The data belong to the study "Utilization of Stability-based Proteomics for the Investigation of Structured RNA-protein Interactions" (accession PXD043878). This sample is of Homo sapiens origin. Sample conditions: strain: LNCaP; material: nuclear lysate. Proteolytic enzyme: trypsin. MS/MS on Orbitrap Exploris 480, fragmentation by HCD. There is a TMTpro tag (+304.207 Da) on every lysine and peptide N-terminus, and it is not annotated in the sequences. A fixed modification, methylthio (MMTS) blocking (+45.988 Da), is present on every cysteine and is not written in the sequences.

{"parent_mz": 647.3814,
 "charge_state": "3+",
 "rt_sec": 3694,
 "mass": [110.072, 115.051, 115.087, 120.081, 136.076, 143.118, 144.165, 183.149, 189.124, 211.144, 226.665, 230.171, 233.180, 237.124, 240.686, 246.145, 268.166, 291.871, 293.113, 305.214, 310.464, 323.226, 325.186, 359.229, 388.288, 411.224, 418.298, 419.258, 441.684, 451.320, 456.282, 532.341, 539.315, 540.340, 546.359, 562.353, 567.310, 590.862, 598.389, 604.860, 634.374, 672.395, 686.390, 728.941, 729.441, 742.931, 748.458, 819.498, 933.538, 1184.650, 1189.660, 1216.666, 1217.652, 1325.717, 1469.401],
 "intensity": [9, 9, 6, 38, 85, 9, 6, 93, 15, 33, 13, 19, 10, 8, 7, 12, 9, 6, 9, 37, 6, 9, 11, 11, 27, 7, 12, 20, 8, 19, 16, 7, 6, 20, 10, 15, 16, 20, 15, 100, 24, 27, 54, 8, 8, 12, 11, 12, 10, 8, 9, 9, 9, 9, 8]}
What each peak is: 189.124 is y2 +GL | 246.145 is y3 +G | 359.229 is y4 +I | 456.282 is y5 +P | 419.258 is b1 +N | 532.341 is b2 +L | 540.340 is b4++ +DK | 604.860 is b5++ +E | 686.390 is b6++ +Y | 742.931 is b7++ +L | 268.166 is PIG internal | 325.186 is PIGG internal | 136.076 is imm Y | 305.214 is whole tag
Putative IDs:
* NLDKEYLPIGGL: very high, 99%
Theoretical neutral mass: 1939.1276 Da | Explained intensity: 41% | Bond coverage: 9 of 11 | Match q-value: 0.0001 | Protein: Aspartate aminotransferase, mitochondrial (GOT2, P00505) | Neutral mass: 1939.122 Da | Peptide ends: one end was not made by the enzyme